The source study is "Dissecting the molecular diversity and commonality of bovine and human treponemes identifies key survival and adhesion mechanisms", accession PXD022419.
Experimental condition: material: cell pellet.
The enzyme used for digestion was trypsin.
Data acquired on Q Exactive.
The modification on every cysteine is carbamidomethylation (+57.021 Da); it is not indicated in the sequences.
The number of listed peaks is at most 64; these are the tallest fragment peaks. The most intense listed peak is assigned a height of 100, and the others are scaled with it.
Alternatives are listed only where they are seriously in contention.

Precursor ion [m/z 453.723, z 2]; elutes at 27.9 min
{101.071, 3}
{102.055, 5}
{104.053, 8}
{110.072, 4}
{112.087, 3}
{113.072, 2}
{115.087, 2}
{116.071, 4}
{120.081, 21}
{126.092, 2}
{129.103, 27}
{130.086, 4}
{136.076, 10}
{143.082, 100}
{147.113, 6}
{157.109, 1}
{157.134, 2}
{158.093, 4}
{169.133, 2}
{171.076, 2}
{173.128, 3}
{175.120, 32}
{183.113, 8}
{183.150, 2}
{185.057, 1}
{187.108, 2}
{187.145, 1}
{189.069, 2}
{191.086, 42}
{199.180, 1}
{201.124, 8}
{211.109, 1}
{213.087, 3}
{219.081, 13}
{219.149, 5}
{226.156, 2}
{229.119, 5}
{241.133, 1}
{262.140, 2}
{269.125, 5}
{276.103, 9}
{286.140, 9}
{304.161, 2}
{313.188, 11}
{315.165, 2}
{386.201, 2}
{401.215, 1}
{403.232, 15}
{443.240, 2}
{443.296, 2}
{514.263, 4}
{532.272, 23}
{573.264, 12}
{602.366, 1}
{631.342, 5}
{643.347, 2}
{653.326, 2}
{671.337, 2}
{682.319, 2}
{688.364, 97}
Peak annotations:
immonium E	102.055
immonium M	104.053
immonium R-17	112.087
y1-18	157.109
y1-17	158.093
y1	175.120
int MG	189.069
a2	191.086
int VE-28	201.124
int VE-18	211.109
b2	219.081
int VE	229.119
b3	276.103
int GVE	286.140
y2	304.161
y3-17	386.201
y3	403.232
y4-18	514.263
y4	532.272
y5	631.342
y6-17	671.337
y6	688.364
Possible peptides:
1. SMGVEVER - very high, 99%
PTMs: none
Molecular formula: C36H63N11O14S
Cleavages seen: 6 of 7
Order taken from the database: S1-M2